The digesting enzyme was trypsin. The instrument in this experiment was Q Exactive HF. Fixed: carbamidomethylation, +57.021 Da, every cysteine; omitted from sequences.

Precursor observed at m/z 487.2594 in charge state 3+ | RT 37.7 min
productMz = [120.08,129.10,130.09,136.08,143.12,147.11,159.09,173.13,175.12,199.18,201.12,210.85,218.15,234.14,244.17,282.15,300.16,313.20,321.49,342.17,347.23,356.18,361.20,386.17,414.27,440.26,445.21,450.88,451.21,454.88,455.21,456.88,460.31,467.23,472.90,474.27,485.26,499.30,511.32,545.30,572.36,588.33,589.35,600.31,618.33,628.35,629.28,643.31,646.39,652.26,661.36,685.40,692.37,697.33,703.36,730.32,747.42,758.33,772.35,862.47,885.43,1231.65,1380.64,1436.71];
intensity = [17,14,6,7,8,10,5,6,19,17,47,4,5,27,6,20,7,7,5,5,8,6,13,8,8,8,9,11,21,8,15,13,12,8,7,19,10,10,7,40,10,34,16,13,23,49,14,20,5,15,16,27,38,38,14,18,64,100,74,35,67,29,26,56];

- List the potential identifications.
  DIERDEIELISK, probability 99%

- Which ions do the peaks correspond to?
  - y(1), 147.11
- y(2), 234.14
- y(3), 347.23
- y(4), 460.31
- y(5), 589.35
- y(10), 1231.65
- b(5), 629.28
- b(6), 758.33
- y(1)-H2O, 129.10
- y(1)-NH3, 130.09
- a(2), 201.12
- internal-EIEL, 485.26